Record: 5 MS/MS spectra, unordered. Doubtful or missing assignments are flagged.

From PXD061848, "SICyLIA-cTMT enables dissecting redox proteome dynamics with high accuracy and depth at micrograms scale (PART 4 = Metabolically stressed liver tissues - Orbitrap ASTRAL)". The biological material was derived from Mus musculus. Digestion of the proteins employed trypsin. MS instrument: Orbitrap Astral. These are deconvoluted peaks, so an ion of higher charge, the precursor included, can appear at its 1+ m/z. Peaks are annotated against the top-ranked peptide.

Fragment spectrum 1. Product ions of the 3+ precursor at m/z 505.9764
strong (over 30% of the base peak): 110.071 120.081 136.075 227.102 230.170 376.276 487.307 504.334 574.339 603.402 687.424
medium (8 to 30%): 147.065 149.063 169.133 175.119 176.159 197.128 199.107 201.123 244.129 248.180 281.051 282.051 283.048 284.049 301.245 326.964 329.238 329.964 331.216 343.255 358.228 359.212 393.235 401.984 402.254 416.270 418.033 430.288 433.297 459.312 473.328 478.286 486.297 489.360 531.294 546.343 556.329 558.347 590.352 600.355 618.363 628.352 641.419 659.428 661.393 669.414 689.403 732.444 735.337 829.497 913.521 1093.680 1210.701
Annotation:
| m/z | ion |
|---|---|
| 230.170 | intact tag |
| 301.245 | a1 |
| 329.238 | b1 |
| 376.276 | y1 |
| 416.270 | b2 |
| 459.312 | a3 |
| 487.307 | b3 |
| 504.334 | y2 |
| 546.343 | a4 |
| 556.329 | b4-18 |
| 574.339 | b4 |
| 603.402 | y3 |
| 659.428 | a5 |
| 669.414 | b5-18 |
| 687.424 | b5 |
| 732.444 | y4 |
| 829.497 | y5 |
| 913.521 | b7 |
Call: (+229.16)-VSASIPEVQK(+229.16) (0.99)
Mods: a TMT 6/10/11-plex tag on the N-terminus and a TMT 6/10/11-plex tag on K10 | Calculated monoisotopic mass: 1514.9074 Da | Mass error: -0.0 ppm | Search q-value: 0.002 | Residues the ladder does not order: none

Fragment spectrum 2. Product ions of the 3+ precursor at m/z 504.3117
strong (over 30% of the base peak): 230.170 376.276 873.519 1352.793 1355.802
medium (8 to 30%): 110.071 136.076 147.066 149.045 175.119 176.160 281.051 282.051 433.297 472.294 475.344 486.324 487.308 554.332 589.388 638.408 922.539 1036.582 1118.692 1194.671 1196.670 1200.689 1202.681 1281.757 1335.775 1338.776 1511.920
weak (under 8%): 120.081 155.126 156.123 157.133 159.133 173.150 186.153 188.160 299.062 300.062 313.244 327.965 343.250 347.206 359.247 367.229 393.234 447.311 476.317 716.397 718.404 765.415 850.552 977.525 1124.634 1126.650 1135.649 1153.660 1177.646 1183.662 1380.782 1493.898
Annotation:
| m/z | ion |
|---|---|
| 136.076 | Y immonium |
| 230.170 | intact tag |
| 359.247 | y1-17 |
| 376.276 | y1 |
| 393.234 | b1 |
| 475.344 | y2 |
| 589.388 | y3 |
| 922.539 | b4 |
| 1036.582 | b5 |
| 1118.692 | y6 |
| 1135.649 | b6 |
Call: (+229.16)-YGK(+229.16)DNVK(+229.16) (0.90)
Mods: a TMT 6/10/11-plex tag on the N-terminus, a TMT 6/10/11-plex tag on K3 and a TMT 6/10/11-plex tag on K7 | Calculated monoisotopic mass: 1509.9124 Da | Mass error: +0.6 ppm | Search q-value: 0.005 | Residues the ladder does not order: G2-D4

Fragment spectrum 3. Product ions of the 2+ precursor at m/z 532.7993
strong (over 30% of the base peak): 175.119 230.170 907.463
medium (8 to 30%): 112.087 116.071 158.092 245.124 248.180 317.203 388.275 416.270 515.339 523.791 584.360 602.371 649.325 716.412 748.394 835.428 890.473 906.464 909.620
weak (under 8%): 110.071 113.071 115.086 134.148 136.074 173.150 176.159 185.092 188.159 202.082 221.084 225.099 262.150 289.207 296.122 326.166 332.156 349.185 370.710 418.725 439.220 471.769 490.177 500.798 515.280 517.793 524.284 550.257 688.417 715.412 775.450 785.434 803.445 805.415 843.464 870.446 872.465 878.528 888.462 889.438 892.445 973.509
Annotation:
| m/z | ion |
|---|---|
| 112.087 | R-17 immonium |
| 158.092 | y1-17 |
| 175.119 | y1 |
| 202.082 | internal SN |
| 230.170 | intact tag |
| 245.124 | y2-17 |
| 262.150 | y2 |
| 289.207 | a1 |
| 317.203 | b1 |
| 332.156 | y3-17 |
| 349.185 | y3 |
| 388.275 | a2 |
| 416.270 | b2 |
| 515.339 | b3 |
| 523.791 | precursor-18^2 |
| 524.284 | precursor-17^2 |
| 550.257 | y5 |
| 584.360 | b4-18 |
| 602.371 | b4 |
| 649.325 | y6 |
| 688.417 | a5 |
| 716.412 | b5 |
| 748.394 | y7 |
| 775.450 | a6 |
| 785.434 | b6-18 |
| 803.445 | b6 |
| 872.465 | b7-18 |
| 890.473 | b7 |
Call: (+229.16)-SVVSNSSR (0.90)
Mods: a TMT 6/10/11-plex tag on the N-terminus | Calculated monoisotopic mass: 1063.5825 Da | Mass error: +1.5 ppm | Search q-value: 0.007 | Residues the ladder does not order: none

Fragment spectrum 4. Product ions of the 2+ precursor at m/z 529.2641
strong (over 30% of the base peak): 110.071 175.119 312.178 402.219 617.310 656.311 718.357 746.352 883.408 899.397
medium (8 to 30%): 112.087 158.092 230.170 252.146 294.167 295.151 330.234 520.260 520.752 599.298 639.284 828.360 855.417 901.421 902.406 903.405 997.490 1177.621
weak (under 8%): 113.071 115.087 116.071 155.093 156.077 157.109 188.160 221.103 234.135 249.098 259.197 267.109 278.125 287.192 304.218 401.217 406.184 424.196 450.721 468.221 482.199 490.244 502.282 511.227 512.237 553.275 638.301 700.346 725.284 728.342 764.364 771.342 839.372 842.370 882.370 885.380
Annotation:
| m/z | ion |
|---|---|
| 110.071 | H immonium |
| 112.087 | R-17 immonium |
| 157.109 | y1-18 |
| 158.092 | y1-17 |
| 175.119 | y1 |
| 230.170 | intact tag |
| 249.098 | internal EH-18 |
| 259.197 | a1 |
| 267.109 | internal EH |
| 287.192 | b1 |
| 294.167 | y2-18 |
| 295.151 | y2-17 |
| 312.178 | y2 |
| 402.219 | b2 |
| 424.196 | y3-17 |
| 482.199 | internal QSEH |
| 502.282 | a3 |
| 511.227 | y4-17 |
| 520.260 | precursor-18^2 |
| 520.752 | precursor-17^2 |
| 599.298 | b4-18 |
| 617.310 | b4 |
| 638.301 | y5-18 |
| 639.284 | y5-17 |
| 656.311 | y5 |
| 718.357 | a5 |
| 728.342 | b5-18 |
| 746.352 | b5 |
| 771.342 | y6 |
| 855.417 | a6 |
| 883.408 | b6 |
Call: (+229.16)-GDQSEHR (0.60); alternatively none of these (0.40)

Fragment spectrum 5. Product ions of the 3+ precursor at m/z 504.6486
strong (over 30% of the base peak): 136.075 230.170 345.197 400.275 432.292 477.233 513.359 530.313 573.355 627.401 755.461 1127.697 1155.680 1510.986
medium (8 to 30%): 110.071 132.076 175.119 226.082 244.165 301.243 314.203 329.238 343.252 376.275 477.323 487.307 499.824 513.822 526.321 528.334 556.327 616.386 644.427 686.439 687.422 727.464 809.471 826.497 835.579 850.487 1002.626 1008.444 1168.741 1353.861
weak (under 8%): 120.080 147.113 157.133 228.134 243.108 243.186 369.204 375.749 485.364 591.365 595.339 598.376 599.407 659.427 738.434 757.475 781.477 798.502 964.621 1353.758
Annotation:
| m/z | ion |
|---|---|
| 175.119 | y1 |
| 230.170 | intact tag |
| 343.252 | b1 |
| 556.327 | y4-17 |
| 573.355 | y4 |
| 591.365 | b8^2 |
| 627.401 | b3 |
| 686.439 | y5 |
| 738.434 | b4-17 |
| 755.461 | b4 |
| 757.475 | y6 |
| 809.471 | b5-17 |
| 826.497 | b5 |
Call: (+229.16)-LQRQALELRR (0.60); alternatively none of these (0.40)